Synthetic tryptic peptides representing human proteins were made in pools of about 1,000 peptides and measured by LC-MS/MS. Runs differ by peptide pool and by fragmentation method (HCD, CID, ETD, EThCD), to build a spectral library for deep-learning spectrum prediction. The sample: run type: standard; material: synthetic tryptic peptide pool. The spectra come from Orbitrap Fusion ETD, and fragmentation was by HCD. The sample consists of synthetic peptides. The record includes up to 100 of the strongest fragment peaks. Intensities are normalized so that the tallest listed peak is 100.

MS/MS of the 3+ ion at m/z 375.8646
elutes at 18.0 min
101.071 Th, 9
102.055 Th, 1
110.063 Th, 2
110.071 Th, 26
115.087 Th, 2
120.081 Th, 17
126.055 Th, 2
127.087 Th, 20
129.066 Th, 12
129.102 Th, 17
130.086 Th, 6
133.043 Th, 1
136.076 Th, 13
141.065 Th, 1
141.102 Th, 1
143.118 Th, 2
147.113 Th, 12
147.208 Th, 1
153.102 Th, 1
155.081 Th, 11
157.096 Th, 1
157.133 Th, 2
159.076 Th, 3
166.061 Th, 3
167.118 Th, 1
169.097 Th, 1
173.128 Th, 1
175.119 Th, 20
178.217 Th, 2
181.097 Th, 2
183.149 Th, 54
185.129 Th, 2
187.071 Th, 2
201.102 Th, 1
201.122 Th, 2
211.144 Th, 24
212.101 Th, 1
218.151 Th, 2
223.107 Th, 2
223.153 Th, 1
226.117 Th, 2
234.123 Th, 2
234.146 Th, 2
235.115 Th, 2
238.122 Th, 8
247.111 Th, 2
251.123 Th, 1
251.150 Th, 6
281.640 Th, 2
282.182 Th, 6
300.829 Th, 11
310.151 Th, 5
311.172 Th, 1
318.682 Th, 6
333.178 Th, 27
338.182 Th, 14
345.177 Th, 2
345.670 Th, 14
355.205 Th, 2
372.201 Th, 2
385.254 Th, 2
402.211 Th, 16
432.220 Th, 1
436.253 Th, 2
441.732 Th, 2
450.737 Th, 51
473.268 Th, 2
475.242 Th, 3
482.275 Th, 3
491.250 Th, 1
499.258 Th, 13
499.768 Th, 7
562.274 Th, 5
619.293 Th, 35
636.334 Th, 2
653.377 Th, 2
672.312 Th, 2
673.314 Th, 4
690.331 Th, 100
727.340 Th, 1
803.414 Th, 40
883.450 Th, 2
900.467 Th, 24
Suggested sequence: AGPPLAGSHYR (confident)
Modifications: none; Formula: C50H76N16O14; Theoretical neutral mass: 1124.5727 Da; Precursor mass error: -0.6 ppm; Backbone bonds with an ion: 9 of 10; Precursor neutral mass: 1124.572 Da
Fragment annotation: y1 at 175.119; y2 at 338.182; y3 at 475.242; y3(2+) at 238.122; y4 at 562.274; y4(2+) at 281.640; y5 at 619.293; y5(2+) at 310.151; y6 at 690.331; y6(2+) at 345.670; y7 at 803.414; y7(2+) at 402.211; y8 at 900.467; y8(2+) at 450.737; y8(3+) at 300.829; y9(2+) at 499.258; y9(3+) at 333.178; b2 at 129.066; b3 at 226.117; b5 at 436.253; y6-18 at 672.312; y8-17 at 883.450; y8-18(2+) at 441.732; a2 at 101.071; internal GP-28 at 127.087; internal GP at 155.081; internal LA-28 at 157.133; internal PL-28 at 183.149; internal LA at 185.129; internal PL at 211.144; internal PLA at 282.182; imm(H) at 110.071; imm(Y) at 136.076; y9(2+) iso1 at 499.768